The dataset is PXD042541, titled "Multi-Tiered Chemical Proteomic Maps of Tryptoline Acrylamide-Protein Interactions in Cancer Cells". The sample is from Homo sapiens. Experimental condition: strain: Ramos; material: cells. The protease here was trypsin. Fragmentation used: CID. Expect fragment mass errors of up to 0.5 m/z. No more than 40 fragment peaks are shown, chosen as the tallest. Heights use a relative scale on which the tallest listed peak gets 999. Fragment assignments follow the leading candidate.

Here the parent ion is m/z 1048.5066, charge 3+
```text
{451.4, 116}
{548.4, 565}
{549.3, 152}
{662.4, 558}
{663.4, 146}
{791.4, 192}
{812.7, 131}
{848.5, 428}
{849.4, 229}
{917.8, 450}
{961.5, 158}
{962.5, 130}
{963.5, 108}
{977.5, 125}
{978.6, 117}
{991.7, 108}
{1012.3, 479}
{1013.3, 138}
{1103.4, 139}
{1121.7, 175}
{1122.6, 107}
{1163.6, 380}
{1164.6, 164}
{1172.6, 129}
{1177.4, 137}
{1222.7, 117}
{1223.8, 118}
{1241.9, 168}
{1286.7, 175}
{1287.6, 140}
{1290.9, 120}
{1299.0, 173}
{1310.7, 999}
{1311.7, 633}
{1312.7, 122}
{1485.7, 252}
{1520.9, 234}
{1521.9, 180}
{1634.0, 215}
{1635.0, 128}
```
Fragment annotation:
ion	m/z
y3	451.4
y4	548.4
y5	662.4
y6	791.4
y7	848.5
y8	961.5
y9	1121.7
y10	1222.7
y13(2+)	812.7
y15(2+)	917.8
b5	977.5
b7	1163.6
b8	1310.7
b10	1520.9
b11	1634.0
b14(2+)	1012.3
b17(2+)	1177.4
b18(2+)	1241.9
b22(2+)	1485.7
b19(2+) or y21(2+)	1299.0
y4+i	549.3
y5+i	663.4
y7+i	849.4
y9+i	1122.6
b7+i	1164.6
b8+i	1311.7
b10+i	1521.9
b11+i	1635.0
Matches:
  [+304.2071]-QNWEDADFPILC[+57.0215]QTC[+57.0215]LGENPYIR | 99%
Chemical formula: C132[13C]7H208N34[15N]2O43S2; Theoretical neutral mass: 3142.4813 Da; Cleavages seen: 14 of 22; Neutral mass: 3142.498 Da